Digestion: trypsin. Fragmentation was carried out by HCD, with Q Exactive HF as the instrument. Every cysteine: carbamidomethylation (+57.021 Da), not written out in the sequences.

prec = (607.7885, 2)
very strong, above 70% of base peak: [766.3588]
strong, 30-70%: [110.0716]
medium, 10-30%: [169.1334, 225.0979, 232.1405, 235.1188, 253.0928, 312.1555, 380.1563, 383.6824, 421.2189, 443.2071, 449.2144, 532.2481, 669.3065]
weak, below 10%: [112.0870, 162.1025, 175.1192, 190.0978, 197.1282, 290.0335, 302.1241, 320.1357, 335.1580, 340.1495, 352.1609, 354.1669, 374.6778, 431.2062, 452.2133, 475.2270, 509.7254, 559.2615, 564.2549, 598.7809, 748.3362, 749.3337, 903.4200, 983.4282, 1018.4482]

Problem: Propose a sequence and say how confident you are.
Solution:
1. PVDHPHGGGEGR 99%

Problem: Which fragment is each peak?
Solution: 175.1192 = y1; 232.1405 = y2; 475.2270 = y5; 532.2481 = y6; 669.3065 = y7; 335.1580 = y7++; 766.3588 = y8; 383.6824 = y8++; 903.4200 = y9; 452.2133 = y9++; 1018.4482 = y10; 509.7254 = y10++; 559.2615 = y11++; 197.1282 = b2; 312.1555 = b3; 449.2144 = b4; 983.4282 = b10; 749.3337 = y8-NH3; 374.6778 = y8-H2O++; 443.2071 = y9-H2O++; 431.2062 = b4-H2O; 169.1334 = a2; 421.2189 = a4; 598.7809 = prec-H2O++; 225.0979 = internal DH-CO; 235.1188 = internal HP; 253.0928 = internal DH; 352.1609 = internal VDH; 110.0716 = immonium H; 112.0870 = immonium R-NH3

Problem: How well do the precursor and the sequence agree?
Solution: With a calculated m/z of 607.7867, the error comes to +3.0 ppm.